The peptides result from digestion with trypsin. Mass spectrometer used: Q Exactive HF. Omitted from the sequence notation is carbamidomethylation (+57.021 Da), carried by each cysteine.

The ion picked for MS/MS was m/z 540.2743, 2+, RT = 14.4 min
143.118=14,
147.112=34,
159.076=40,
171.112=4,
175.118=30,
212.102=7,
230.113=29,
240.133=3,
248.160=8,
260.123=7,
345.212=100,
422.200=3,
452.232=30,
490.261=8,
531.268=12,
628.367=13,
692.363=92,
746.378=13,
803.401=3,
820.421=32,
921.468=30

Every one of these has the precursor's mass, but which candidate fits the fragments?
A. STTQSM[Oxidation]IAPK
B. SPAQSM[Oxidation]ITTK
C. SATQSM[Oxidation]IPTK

Option: C; peptide: SATQSM[Oxidation]IPTK.

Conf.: 0.99
What each peak is:
345.21,y3
692.36,y6
159.08,b2
147.11,y1
820.42,y7
452.23,y8-18^2
921.47,y8
230.11,internal-TQ
628.37,y6-64
531.27,prec-18^2
248.16,y2
212.10,internal-TQ-18
260.12,b3
803.40,y7-17